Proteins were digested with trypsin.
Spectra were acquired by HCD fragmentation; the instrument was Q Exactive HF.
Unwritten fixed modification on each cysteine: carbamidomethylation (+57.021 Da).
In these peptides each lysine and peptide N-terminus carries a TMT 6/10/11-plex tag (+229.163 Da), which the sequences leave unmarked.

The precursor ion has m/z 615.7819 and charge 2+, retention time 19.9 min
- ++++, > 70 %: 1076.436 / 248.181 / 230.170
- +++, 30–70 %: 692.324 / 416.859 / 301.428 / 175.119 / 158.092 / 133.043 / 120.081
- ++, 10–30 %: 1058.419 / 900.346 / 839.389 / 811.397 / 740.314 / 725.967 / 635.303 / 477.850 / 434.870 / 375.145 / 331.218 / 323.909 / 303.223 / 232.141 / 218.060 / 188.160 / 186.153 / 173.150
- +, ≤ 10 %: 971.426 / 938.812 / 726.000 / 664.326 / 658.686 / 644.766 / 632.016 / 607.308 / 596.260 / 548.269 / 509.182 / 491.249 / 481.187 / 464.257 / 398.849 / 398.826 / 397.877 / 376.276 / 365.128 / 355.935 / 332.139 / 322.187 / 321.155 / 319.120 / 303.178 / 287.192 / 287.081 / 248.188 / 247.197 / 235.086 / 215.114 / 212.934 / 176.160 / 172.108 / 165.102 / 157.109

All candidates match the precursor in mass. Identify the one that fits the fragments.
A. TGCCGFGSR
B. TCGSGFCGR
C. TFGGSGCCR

Candidate B: TCGSGFCGR.

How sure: 99%
Peak labels:
  120.081 imm. F
  133.043 imm. C(cam)
  157.109 y1-H2O
  158.092 y1-NH3
  175.119 y1
  215.114 y2-NH3
  230.170 intact tag
  232.141 y2
  303.223 a1
  331.218 b1
  365.128 int GFC
  375.145 y3-NH3
  491.249 b2
  548.269 b3
  596.260 y5
  607.308 a4
  635.303 b4
  664.326 a5
  692.324 b5
  740.314 y7
  811.397 a6
  839.389 b6
  900.346 y8